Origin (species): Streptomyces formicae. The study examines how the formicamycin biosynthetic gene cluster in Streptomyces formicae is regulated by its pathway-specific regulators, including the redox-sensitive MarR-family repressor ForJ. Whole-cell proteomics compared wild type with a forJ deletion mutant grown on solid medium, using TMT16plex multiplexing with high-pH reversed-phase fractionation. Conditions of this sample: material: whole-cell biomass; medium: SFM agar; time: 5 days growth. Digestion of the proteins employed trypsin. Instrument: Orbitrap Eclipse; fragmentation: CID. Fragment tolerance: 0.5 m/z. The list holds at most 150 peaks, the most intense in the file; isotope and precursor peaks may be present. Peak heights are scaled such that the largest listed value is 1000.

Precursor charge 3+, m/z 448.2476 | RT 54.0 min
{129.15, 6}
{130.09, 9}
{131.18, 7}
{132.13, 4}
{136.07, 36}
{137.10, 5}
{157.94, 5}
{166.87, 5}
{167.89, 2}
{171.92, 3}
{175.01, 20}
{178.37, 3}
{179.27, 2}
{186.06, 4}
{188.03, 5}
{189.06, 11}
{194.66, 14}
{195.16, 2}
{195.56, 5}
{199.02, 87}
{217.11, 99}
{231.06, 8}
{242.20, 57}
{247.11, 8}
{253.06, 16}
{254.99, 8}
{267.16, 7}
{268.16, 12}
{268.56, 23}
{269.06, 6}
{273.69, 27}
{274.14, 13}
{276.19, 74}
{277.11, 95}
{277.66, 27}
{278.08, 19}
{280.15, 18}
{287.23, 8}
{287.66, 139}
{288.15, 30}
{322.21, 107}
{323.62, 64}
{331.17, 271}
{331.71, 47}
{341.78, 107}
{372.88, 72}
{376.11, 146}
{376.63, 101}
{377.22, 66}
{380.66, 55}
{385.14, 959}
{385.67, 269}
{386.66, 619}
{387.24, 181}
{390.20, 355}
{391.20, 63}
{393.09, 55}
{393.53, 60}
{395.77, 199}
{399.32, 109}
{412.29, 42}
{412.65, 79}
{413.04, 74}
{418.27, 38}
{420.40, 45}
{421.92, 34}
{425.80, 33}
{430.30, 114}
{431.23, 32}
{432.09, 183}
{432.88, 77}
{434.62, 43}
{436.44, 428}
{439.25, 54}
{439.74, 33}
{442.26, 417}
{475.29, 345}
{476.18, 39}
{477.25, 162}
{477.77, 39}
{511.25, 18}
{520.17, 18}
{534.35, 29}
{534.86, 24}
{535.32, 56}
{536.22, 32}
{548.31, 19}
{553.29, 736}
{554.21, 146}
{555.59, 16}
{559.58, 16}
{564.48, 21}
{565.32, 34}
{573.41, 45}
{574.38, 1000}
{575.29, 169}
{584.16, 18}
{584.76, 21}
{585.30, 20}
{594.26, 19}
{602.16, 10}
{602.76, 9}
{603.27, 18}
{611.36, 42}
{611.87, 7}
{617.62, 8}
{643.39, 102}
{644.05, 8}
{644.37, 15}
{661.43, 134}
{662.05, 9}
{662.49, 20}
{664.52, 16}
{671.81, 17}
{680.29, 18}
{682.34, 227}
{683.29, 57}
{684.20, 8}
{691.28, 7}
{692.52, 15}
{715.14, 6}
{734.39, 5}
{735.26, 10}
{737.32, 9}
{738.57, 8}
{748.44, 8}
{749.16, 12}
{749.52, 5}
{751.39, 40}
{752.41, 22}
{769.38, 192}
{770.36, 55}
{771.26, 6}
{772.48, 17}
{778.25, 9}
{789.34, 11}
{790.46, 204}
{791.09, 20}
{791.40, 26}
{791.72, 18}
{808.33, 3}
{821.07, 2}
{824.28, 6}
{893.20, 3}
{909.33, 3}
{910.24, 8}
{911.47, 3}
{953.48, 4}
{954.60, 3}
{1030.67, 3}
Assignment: [TMTpro]-LGVSEYNTR
Probability correct: 99%
Other candidates: nothing close
Precursor error: -0.3 ppm | Share of listed intensity explained: 65% | Bonds covered: 7 of 8 | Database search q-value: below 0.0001 | Taxon: Streptomyces formicae | Precursor neutral mass: 1341.721 Da | Order not fixed by the main ion series: T8-R9
Labelled peaks:
| m/z | ion |
|---|---|
| 136.07 | immonium Y |
| 276.19 | y2+ |
| 277.11 | y4++ |
| 287.66 | b3++ |
| 322.21 | b4-H2O++ |
| 331.17 | b4++ |
| 341.78 | y5++ |
| 376.63 | y6-NH3++ or y6-H2O++ |
| 385.14 | y6++ |
| 386.66 | b5-H2O++ |
| 390.20 | y3+ |
| 391.20 | y3+ M+1 |
| 395.77 | b5++ |
| 418.27 | b1+ |
| 434.62 | y7++ |
| 442.26 | precursor-H2O+++ |
| 475.29 | b2+ |
| 476.18 | b2+ M+1 |
| 477.25 | b6++ |
| 534.35 | b7++ |
| 553.29 | y4+ |
| 554.21 | y4+ M+1 |
| 574.38 | b3+ |
| 575.29 | b3+ M+1 |
| 643.39 | b4-H2O+ |
| 661.43 | b4+ |
| 682.34 | y5+ |
| 683.29 | y5+ M+1 |
| 769.38 | y6+ |
| 770.36 | y6+ M+1 |
| 790.46 | b5+ |